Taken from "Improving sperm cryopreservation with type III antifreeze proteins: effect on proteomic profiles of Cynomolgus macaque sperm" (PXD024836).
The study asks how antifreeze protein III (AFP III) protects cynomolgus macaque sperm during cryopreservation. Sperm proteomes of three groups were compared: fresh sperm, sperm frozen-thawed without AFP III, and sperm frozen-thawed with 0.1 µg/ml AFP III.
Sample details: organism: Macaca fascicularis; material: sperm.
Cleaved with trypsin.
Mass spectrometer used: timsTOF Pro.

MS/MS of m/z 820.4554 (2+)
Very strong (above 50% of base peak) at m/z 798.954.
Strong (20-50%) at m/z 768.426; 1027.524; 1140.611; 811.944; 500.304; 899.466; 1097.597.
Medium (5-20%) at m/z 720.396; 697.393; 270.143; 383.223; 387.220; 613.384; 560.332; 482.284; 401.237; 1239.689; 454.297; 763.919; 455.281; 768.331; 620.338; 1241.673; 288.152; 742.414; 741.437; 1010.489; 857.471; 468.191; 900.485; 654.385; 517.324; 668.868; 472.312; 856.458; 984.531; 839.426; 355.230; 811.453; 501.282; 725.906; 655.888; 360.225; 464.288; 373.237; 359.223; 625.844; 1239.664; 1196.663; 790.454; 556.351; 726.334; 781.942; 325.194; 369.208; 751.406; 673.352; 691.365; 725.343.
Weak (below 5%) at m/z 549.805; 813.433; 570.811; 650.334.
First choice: LSSLVIQMAHK(carb)EIK (prob. 80%); LSSLVIQMAHKEIK(carb) (prob. 5%)
Matched peaks (best match):
y4: 560.33
y5: 697.39
y6: 768.43
y7: 899.47
y8: 1027.52
y9: 1140.61
y9++: 570.81
y10: 1239.69
y10++: 620.34
y12++: 720.40
y13++: 763.92
b3: 288.15
b4: 401.24
b5: 500.30
b6: 613.38
b7: 741.44
y6-NH3: 751.41
y8-NH3: 1010.49
b3-H2O: 270.14
b4-H2O: 383.22
b5-H2O: 482.28
a4: 373.24
prec-H2O++: 811.45
prec-NH3++: 811.94
internal SSLV: 387.22
internal LVIQ: 454.30